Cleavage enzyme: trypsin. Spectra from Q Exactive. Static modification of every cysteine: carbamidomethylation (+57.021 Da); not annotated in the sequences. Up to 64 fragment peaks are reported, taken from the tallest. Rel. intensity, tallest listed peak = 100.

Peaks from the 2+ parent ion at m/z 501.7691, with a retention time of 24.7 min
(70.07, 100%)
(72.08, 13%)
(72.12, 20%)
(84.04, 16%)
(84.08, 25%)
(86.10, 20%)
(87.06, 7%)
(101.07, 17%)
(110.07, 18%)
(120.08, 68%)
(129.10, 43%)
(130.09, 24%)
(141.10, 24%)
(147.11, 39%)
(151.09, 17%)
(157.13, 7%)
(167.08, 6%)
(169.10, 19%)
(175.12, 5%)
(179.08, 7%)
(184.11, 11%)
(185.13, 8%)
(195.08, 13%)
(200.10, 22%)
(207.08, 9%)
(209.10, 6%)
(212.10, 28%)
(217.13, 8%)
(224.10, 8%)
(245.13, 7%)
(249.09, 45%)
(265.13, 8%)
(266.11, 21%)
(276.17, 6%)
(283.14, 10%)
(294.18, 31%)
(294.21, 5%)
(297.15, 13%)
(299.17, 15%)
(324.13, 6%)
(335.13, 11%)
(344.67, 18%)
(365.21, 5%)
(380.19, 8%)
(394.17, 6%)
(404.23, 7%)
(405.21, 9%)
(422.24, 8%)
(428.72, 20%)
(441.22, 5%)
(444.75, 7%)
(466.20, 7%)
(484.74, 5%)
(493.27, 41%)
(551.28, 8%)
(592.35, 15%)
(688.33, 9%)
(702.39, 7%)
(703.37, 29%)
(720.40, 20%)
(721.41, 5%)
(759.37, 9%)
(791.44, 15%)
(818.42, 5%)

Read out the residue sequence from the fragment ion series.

The precursor at m/z 501.7691, charge 2+, has a neutral mass of 1001.524 Da.

With water plus a proton (19.018) as the starting point, the y ladder from the C-terminus reads:
y1 147.11: +128.09 = K
y2 294.18: +147.07 = F
y3 422.24: +128.06 = Q
y4 493.27: +71.03 = A
y5 592.35: +99.08 = V
y6 720.40: +128.05 = Q
y7 791.44: +71.04 = A
Beyond the last y ion, up to the whole peptide (MH+): 211.09 = a gap that may be N + P (this step gives no order)

b series read N-terminus first; origin at a proton (1.007):
b2 212.10: +211.09 = a gap that may be N + P (this step gives no order)
b3 283.14: +71.04 = A

From these steps alone: <gap 211.09>AQVAQFK.

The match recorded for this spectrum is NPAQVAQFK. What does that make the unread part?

211.09 = NP (calculated 211.096)
Whole peptide: calculated 1001.529 Da, measured 1001.524.

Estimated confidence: 99%
Annotation: y1 at 147.11; y2 at 294.18; y3 at 422.24; y4 at 493.27; y5 at 592.35; y6 at 720.40; y7 at 791.44; y8++ at 444.75; b2 at 212.10; b3 at 283.14; y1-H2O at 129.10; y1-NH3 at 130.09; y2-H2O at 276.17; y3-H2O at 404.23; y3-NH3 at 405.21; y6-NH3 at 703.37; b2-NH3 at 195.08; b3-H2O at 265.13; b3-NH3 at 266.11; b4-NH3 at 394.17; a1 at 87.06; a2 at 184.11; internal-PA-CO at 141.10; internal-PA at 169.10; internal-AQ at 200.10; internal-PAQ at 297.15; internal-AQV at 299.17; Imm-P at 70.07; Imm-V at 72.08; Imm-Q-NH3 at 84.04; Imm-K-NH3 at 84.08; Imm-Q at 101.07; Imm-F at 120.08